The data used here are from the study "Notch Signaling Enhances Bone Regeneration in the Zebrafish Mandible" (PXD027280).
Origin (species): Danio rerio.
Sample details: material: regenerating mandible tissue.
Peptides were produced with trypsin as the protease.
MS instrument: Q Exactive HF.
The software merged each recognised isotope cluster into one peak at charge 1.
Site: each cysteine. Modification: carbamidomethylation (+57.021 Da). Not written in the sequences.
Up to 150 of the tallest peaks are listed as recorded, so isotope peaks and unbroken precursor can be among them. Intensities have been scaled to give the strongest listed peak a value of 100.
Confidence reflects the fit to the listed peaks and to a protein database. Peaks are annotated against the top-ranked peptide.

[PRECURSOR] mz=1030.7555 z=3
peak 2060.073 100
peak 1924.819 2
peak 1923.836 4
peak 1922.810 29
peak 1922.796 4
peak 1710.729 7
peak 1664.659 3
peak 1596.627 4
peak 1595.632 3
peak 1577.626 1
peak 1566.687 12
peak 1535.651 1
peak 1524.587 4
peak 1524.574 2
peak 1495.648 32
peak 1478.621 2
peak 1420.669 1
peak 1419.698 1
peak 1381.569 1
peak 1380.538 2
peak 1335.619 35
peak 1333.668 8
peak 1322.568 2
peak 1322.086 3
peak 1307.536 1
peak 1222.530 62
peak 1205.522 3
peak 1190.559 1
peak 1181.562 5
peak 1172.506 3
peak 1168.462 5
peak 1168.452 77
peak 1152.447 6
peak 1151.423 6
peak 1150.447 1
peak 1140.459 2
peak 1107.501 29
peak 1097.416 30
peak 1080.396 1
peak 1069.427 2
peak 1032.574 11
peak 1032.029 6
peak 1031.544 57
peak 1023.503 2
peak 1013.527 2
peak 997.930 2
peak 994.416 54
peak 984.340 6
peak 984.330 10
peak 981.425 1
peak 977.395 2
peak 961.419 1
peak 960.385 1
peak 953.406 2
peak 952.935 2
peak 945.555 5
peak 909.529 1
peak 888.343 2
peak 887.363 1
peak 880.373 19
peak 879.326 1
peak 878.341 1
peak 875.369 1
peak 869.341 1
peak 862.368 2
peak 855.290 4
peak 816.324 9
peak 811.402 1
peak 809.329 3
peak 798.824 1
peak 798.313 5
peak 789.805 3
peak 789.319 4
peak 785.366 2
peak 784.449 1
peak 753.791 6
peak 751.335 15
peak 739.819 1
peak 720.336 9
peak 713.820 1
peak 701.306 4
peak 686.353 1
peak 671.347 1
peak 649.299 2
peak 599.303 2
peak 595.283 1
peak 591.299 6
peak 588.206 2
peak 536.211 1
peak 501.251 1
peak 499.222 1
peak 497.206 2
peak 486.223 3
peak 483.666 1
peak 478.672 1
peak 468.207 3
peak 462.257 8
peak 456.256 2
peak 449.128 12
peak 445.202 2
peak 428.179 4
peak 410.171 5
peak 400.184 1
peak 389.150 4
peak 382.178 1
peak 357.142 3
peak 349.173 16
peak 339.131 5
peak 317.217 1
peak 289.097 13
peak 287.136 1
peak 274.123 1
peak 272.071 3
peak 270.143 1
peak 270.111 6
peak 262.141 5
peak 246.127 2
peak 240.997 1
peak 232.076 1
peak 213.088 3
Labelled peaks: 262.141 is y2; 349.173 is y3; 462.257 is y4; 591.299 is y5; 751.335 is y6; 880.373 is y7; 994.416 is y8; 1107.501 is y9; 1222.530 is y10; 1335.619 is y11; 1495.648 is y12; 1566.687 is y13; 1710.729 is y15; 1922.810 is y17; 289.097 is b2; 449.128 is b3; 855.290 is b7; 984.330 is b8; 1097.416 is b9; 1168.452 is b10; 1380.538 is b12; 1524.587 is b14; 1595.632 is b15; 798.313 is b15(2+); 878.341 is b16(2+); 862.368 is y7-H2O; 977.395 is y8-NH3; 1478.621 is y12-NH3; 739.819 is y12-NH3(2+); 953.406 is y17-NH3(2+); 272.071 is b2-NH3; 483.666 is b8-H2O(2+); 1080.396 is b9-NH3; 1150.447 is b10-H2O; 1151.423 is b10-NH3; 753.791 is b14-H2O(2+); 1577.626 is b15-H2O; 789.319 is b15-H2O(2+); 789.805 is b15-NH3(2+); 1069.427 is a9; 1140.459 is a10; 213.088 is int PD; 232.076 is int AC; 246.127 is int CL-CO; 270.111 is int PDG; 274.123 is int CL; 357.142 is int PDGS; 389.150 is int CLD; 428.179 is int PDGSA; 536.211 is int PDGHE; 588.206 is int PDGSAC; 649.299 is int PDGHEI; 1596.627 is b15 M+1
Potential peptides: {"CQCPDGHEIAPDGSACLDINECELSDK": "firm"}
Theoretical neutral mass: 3089.2471 Da | Mass error: -0.8 ppm | Bonds covered: 19 of 26 | From protein: Fibrillin-1 (fbn1, A0AC58HW06) | Taxon: Danio rerio